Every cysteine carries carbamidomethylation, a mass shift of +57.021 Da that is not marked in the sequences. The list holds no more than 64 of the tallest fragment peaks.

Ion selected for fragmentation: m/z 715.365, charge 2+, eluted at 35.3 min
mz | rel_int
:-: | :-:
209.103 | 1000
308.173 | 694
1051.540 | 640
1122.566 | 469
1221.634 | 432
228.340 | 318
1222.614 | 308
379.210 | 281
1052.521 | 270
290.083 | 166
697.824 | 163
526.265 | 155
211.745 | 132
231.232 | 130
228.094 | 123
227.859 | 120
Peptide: AHVAPCFDASKVK
Certainty: 90%
PTMs: only the fixed ones; Elemental formula: C63H100N18O18S; Calculated mass: 1428.7184 Da; Matched intensity: 56%; Backbone bonds with an ion: 3 of 12; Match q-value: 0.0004; From protein: Filamin-A (Flna, Q8BTM8); Location: 1152-1164
Peak labels: 209.10 b2 | 308.17 b3 | 379.21 b4 | 526.27 y9^2 | 1122.57 y10 | 1221.63 y11

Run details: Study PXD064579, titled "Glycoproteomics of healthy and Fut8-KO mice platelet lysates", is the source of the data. The sample comes from Mus musculus. The sample: material: platelet lysate; extract: HILIC glycopeptide enrichment of tryptic peptides. For digestion, trypsin was used. Peptides were fragmented with HCD and the spectra were recorded on Orbitrap Exploris 480.